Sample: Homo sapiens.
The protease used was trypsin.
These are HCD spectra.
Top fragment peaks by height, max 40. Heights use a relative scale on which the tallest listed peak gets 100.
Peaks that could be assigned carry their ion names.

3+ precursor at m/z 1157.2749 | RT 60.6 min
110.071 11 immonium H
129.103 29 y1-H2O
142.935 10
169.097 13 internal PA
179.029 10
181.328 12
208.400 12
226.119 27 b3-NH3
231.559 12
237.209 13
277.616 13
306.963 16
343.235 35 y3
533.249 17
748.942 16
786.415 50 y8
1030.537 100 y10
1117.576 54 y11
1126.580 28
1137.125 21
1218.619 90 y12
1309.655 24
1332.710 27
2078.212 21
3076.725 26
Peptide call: GGKPQFGLGELSAHATPAFTAVLTSPFPASGMPVK selected as M+1
Confidence: about even
Observed mass: 3468.803 Da (M+1 peak)